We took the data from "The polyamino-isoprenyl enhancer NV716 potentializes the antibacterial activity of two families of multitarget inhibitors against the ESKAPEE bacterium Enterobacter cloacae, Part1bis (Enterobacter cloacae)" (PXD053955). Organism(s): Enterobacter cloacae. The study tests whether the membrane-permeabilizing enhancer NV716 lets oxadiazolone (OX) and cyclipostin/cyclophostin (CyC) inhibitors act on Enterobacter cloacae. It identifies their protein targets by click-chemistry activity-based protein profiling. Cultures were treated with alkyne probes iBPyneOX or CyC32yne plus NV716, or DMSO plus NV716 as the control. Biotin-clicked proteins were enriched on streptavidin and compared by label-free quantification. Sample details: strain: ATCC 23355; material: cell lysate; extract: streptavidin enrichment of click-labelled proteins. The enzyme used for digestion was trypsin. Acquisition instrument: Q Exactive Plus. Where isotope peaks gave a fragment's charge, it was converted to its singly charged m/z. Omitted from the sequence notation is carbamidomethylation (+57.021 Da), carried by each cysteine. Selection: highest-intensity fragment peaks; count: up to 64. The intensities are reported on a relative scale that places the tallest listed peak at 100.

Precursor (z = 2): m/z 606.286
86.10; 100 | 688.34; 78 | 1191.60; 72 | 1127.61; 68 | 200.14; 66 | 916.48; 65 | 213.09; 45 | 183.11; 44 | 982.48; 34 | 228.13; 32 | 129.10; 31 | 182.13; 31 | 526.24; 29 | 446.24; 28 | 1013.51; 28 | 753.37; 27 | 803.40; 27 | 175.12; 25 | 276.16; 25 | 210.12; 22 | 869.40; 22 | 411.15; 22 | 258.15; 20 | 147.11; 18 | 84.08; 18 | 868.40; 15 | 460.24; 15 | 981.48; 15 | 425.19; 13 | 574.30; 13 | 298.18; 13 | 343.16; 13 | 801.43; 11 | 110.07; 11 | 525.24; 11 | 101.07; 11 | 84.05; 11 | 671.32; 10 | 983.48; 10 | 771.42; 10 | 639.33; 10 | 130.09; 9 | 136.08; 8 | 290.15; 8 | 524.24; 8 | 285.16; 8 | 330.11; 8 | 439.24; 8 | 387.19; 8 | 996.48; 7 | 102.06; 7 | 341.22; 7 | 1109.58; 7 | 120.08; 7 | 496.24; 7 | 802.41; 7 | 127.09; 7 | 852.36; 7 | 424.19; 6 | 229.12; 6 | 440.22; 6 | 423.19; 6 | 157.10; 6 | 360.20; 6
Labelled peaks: y1 +R (175.12), y2 +D (290.15), y4 +GV (446.24), y5 +Q (574.30), y6 +N (688.34), y7 +I (801.43), y9 +PD (1013.51), b4 (411.15), b5 +I (524.24), y6-NH3 (671.32), y9-NH3 (996.48), a1 (84.05), QGV internal (285.16), DIN internal (343.16), PDIN internal (440.22), immonium L/I (86.10), immonium Q (101.07)
Peptide matches:
1. [-17.0265]-QSPDINQGVDR, probability 0.99
Formula: C49H78N16O20 | Monoisotopic mass: 1210.5578 Da | Intensity explained: 29% | Backbone bonds with an ion: 7 of 10 | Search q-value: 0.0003 | Organism: Enterobacter cloacae | Stretches of unproven order: Q1-S2, P3-D4, G8-V9